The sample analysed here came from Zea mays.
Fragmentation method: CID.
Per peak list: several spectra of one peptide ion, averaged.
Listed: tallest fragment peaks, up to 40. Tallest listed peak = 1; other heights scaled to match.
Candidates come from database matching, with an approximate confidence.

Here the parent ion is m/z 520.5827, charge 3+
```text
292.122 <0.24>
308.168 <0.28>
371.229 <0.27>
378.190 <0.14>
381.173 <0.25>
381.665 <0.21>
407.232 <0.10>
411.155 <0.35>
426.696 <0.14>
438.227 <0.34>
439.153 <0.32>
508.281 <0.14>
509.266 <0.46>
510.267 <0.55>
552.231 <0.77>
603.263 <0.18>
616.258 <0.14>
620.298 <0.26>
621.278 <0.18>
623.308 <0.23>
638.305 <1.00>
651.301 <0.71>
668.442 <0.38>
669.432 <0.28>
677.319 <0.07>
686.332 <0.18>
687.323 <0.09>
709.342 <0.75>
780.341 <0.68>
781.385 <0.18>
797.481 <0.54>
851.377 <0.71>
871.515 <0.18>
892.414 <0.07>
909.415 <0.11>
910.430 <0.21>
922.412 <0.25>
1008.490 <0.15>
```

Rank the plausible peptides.
1. DEGHLVEAAEAYQK (0.99)

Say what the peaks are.
internal-YQ (292.122) | internal-GHL (308.168) | b7-H2O 2+ (381.665) | internal-GHLV (407.232) | a4 (411.155) | y3 (438.227) | b4 (439.153) | y4 (509.266) | b5 (552.231) | y5-H2O (620.298) | y5-NH3 (621.278) | a6 (623.308) | y5 (638.305) | b6 (651.301) | y6 (709.342) | b7 (780.341) | b8 (851.377) | y8 (909.415) | b9 (922.412) | y9 (1008.490)

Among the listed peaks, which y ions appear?
y3, y4, y5, y6, y8 and y9.

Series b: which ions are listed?
b4, b5, b6, b7, b8 and b9.

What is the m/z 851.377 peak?
m/z 851.377 = b8; the first 8 residues (DEGHLVEA), charge 1+.

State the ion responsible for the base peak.
For m/z 638.305, the assignment is y5: the last 5 residues (EAYQK), charge 1+.